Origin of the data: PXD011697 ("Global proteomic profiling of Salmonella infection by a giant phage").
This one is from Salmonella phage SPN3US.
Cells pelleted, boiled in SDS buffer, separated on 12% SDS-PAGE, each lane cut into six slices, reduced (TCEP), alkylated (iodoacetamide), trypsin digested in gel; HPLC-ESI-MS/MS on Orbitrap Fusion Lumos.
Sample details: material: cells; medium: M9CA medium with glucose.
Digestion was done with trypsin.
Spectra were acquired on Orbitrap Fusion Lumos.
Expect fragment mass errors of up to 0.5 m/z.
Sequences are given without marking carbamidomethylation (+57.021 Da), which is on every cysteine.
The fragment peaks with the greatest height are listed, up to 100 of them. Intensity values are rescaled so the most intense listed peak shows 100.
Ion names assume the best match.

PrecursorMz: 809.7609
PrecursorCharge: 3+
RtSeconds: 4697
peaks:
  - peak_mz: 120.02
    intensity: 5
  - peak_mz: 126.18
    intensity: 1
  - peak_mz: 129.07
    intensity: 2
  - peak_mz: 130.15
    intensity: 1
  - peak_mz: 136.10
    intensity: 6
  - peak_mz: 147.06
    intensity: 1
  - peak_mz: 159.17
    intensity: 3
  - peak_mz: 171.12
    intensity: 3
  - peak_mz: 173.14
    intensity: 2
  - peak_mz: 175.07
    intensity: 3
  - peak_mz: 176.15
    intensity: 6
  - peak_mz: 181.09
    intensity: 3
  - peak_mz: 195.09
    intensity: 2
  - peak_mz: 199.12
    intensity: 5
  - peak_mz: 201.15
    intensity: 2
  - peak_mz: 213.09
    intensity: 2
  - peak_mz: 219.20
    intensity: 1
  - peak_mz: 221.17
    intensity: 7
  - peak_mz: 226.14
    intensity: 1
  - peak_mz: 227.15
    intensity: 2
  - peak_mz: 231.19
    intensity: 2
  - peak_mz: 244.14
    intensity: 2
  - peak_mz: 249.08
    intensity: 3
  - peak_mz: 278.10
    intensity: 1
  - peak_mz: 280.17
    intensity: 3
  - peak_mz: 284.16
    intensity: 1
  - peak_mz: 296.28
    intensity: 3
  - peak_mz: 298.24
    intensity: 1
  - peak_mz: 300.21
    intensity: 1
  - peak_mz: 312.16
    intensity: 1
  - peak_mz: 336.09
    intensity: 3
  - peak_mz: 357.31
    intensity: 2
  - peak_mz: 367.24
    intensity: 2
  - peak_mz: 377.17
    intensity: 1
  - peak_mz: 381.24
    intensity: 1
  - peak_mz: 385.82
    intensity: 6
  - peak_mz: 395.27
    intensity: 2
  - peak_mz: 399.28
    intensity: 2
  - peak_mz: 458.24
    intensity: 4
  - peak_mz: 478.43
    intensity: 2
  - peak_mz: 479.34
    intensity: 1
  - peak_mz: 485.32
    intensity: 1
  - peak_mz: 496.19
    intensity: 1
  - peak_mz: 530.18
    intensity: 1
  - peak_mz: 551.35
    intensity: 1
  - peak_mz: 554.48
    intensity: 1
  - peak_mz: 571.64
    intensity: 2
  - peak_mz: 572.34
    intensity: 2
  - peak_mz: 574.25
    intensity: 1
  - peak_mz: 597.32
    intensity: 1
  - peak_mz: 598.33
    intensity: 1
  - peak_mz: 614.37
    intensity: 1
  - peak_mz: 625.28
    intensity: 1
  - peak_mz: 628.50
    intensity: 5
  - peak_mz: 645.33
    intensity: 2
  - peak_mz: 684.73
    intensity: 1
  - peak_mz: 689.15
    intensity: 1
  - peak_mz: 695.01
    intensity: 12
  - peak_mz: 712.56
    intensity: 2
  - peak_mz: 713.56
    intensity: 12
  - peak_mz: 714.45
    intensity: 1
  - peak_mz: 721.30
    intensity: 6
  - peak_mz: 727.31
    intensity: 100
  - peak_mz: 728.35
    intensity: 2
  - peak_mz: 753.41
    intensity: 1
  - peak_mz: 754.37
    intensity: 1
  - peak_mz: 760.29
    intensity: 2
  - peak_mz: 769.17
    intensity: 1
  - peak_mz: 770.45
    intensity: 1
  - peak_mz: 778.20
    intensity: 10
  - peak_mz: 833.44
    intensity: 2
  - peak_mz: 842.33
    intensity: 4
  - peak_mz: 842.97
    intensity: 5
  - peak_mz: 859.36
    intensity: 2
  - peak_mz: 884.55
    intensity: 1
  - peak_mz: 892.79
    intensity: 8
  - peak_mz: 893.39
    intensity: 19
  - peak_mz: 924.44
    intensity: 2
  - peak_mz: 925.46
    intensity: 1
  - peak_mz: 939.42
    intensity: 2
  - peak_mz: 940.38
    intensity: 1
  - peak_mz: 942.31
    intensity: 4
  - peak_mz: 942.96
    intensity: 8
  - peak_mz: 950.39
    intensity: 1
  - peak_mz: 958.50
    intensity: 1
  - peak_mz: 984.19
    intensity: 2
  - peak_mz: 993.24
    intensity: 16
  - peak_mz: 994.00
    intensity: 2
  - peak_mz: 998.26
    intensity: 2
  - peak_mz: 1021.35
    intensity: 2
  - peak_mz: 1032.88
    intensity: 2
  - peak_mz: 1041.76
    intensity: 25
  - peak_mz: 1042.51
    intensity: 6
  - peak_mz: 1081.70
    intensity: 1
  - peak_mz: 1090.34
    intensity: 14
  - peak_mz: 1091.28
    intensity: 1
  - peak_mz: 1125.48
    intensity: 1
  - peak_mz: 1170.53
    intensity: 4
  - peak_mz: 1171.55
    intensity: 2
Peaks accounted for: y1 +R (175.07); y3++ +VS (181.09); y4 +P (458.24); y7++ +GVR (385.82); y11++ (628.50); y14++ +EGI (778.20); y15++ +E (842.33); y16++ +T (893.39); y17++ +V (942.96); y18++ +T (993.24); y19++ +P (1041.76); y19+++ (695.01); y20++ +P (1090.34); b2 +FT (249.08); y2-H2O (244.14); a2 (221.17); y6 or y13++ (713.56); y20+++ or b13-H2O++ (727.31); immonium W (159.17)
Interpretation: FTPPTVTEEGIIWGEGVRPVSR
Conf.: 99%
Molecular formula: C110H171N29O33 | Explained intensity: 61% | Cleavages seen: 12 of 21